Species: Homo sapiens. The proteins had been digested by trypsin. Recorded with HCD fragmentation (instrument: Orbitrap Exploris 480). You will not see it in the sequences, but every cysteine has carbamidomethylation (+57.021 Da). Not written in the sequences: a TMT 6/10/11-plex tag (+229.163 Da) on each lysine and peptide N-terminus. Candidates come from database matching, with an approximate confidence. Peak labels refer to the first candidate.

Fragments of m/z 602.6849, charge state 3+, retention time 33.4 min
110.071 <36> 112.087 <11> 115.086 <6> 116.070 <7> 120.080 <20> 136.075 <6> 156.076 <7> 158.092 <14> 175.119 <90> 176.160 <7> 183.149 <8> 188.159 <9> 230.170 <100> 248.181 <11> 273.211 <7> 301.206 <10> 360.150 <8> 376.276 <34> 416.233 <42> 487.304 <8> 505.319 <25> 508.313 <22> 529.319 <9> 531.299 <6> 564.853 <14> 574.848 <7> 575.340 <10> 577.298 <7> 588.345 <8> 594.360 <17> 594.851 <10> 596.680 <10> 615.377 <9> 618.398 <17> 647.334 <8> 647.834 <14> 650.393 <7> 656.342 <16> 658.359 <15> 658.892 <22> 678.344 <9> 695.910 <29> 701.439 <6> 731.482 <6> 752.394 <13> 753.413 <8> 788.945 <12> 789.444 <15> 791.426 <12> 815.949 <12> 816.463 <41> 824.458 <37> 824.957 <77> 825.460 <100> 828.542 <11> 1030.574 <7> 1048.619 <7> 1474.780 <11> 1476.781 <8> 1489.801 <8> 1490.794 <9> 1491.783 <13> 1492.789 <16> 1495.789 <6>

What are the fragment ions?
175.119 [y1], 577.298 [y5], 678.344 [y6], 791.426 [y7], 574.848 [y8++], 695.910 [y10++], 753.413 [y11++], 301.206 [b1], 416.233 [b2], 529.319 [b3], 658.359 [b4], 508.313 [b5++], 564.853 [b6++], 615.377 [b7++], 658.892 [b8++], 816.463 [b11++], 158.092 [y1-NH3], 360.150 [y3-NH3], 273.211 [a1], 596.680 [precursor-H2O+++], 701.439 [int EKLT], 112.087 [R-NH3 immonium], 230.170 [whole tag]

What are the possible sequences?
ADLEKLTSLSDR (confidence 99%)

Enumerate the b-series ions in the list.
b1, b2, b3, b4, b5, b6, b7, b8 and b11.

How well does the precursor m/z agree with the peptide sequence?
The calculated m/z equals 602.6840; accordingly, the error equals +1.6 ppm.

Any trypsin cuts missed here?
The enzyme failed to cut after K5, giving a count of 1.